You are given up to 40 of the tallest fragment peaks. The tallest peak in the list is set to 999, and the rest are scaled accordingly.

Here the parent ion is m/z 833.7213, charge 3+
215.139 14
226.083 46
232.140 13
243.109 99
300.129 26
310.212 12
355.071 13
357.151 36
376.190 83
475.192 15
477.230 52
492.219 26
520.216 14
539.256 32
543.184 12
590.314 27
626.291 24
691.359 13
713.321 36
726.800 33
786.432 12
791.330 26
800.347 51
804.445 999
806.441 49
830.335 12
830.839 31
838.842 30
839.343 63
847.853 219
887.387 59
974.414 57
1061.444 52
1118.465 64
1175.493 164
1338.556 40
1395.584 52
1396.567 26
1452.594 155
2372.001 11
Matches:
1. (+42.01)-YFAKPRNQGGYGGSSSSSSYGSGR - very strong
Formula: C106H155N33O38
Precursor error: +8.4 ppm
Order not shown by the fragments: Y1-R6, N7-Q8, G21-S22, G23-R24
Assigned peaks:
215.139 14 unassigned
226.083 46 unassigned
232.140 13 y2
243.109 99 NQ internal
300.129 26 NQG internal
310.212 12 unassigned
355.071 13 unassigned
357.151 36 NQGG internal
376.190 83 y4
475.192 15 unassigned
477.230 52 unassigned
492.219 26 unassigned
520.216 14 unassigned
539.256 32 y5
543.184 12 unassigned
590.314 27 unassigned
626.291 24 y6
691.359 13 unassigned
713.321 36 y7
726.800 33 y16^2+
786.432 12 unassigned
791.330 26 unassigned
800.347 51 y8
804.445 999 unassigned
806.441 49 unassigned
830.335 12 unassigned
830.839 31 unassigned
838.842 30 y18-H2O^2+
839.343 63 y18-NH3^2+
847.853 219 y18^2+
887.387 59 y9
974.414 57 y10
1061.444 52 y11
1118.465 64 y12
1175.493 164 y13
1338.556 40 y14
1395.584 52 y15
1396.567 26 unassigned
1452.594 155 y16
2372.001 11 unassigned

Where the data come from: Sample source (organism): Homo sapiens. Sample conditions: material: cell lysate tryptic digest; method: 1D RP UHPLC-MS/MS, 480 min gradient. How were the ions fragmented? By HCD.